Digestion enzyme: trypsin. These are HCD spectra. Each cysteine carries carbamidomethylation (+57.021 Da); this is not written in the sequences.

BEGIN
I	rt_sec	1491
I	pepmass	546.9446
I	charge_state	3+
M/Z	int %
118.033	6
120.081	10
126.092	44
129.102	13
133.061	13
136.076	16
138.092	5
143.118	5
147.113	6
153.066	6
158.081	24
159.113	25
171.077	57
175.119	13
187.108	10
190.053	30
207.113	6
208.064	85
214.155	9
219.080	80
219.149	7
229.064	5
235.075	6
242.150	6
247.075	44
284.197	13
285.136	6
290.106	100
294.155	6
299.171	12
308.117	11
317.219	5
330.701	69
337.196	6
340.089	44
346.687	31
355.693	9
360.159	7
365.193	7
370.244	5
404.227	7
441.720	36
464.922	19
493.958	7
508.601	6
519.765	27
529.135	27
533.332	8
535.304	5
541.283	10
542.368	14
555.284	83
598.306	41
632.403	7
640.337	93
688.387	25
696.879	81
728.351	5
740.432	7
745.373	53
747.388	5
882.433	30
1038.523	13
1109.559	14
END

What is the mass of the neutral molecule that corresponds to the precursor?
1637.812 Da; that is (m/z − 1.00728) times 3.

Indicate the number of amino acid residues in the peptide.
The peptide has 14 residues.

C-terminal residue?
Arginine, i.e. R.

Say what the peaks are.
175.119 [y1 +R], 404.227 [y3 +QT], 541.283 [y4 +H], 598.306 [y5 +G], 745.373 [y6 +F], 882.433 [y7 +H], 441.720 [y7^2], 1038.523 [y9 +GV], 519.765 [y9^2], 1109.559 [y10 +A], 555.284 [y10^2], 640.337 [y11^2 +K[Acetyl]], 696.879 [y12^2 +L], 464.922 [y12^3], 508.601 [y13^3 +M], 247.075 [b2 +DM], 360.159 [b3 +L], 728.351 [y6-NH3], 229.064 [b2-H2O], 219.080 [a2], 214.155 [int. K[Acetyl]A-CO], 242.150 [int. K[Acetyl]A], 284.197 [int. LK[Acetyl]], 285.136 [int. HF], 294.155 [int. GVH], 299.171 [int. K[Acetyl]AG], 365.193 [int. AGVH], 120.081 [immonium F], 126.092 [immonium K(ac)-NH3], 143.118 [immonium K(ac)]

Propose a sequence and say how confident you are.
DMLK[Acetyl]AGVHFGHQTR (confidence 0.90)